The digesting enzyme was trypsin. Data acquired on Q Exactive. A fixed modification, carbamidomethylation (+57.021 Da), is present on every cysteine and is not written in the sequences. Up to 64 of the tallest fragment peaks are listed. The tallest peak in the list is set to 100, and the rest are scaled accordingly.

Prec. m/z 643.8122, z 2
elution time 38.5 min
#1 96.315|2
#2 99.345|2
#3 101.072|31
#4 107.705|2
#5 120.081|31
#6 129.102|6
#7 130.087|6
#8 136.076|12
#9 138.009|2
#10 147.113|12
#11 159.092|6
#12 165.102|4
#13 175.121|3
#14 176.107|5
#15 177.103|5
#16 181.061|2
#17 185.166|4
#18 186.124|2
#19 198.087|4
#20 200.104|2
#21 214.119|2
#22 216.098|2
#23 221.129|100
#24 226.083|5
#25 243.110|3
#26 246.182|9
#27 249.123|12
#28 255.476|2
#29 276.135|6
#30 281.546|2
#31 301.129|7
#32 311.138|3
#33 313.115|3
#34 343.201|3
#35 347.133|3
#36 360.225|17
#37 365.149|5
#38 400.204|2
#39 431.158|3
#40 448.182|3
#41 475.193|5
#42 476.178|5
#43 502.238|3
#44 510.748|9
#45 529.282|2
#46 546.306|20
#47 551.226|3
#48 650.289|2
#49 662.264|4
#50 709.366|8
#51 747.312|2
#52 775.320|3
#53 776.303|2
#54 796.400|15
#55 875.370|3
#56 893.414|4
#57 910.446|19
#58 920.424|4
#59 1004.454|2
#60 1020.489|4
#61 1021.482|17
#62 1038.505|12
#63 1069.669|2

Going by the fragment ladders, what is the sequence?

With a charge of 2+, the precursor at m/z 643.8122 amounts to 1285.610 Da as a neutral molecule.

y ions: C-terminus first, starting mass water plus a proton (19.018):
y1 147.113: +128.095 = K
y2 246.182: +99.069 = V
y3 360.225: +114.043 = N
y4 546.306: +186.081 = W
y5 709.366: +163.060 = Y
y6 796.400: +87.034 = S
y7 910.446: +114.046 = N
y8 1038.505: +128.059 = Q
From the last y ion up to MH+: 248.11 = a mass that would fit F + T

The steps fix <248.11>QNSYWNVK, where a mass stands for residues that they leave open.

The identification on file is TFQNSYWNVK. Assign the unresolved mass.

Gap 248.11 -> TF (248.116)
Total: 1285.609 Da calculated, 1285.610 Da from the precursor.

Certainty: 0.99
Peak assignments: 101.072 = Q immonium; 120.081 = F immonium; 129.102 = y1-H2O; 130.087 = y1-NH3; 136.076 = Y immonium; 147.113 = y1; 159.092 = W immonium; 186.124 = internal-NV-CO; 214.119 = internal-NV; 221.129 = a2; 243.110 = internal-QN; 246.182 = y2; 249.123 = b2; 276.135 = internal-FQ; 301.129 = internal-WN; 343.201 = y3-NH3; 347.133 = internal-NSY-H2O; 360.225 = y3; 365.149 = internal-NSY; 510.748 = y8-H2O(2+); 529.282 = y4-NH3; 546.306 = y4; 551.226 = internal-NSYW; 709.366 = y5; 796.400 = y6; 893.414 = y7-NH3; 910.446 = y7; 1020.489 = y8-H2O; 1021.482 = y8-NH3; 1038.505 = y8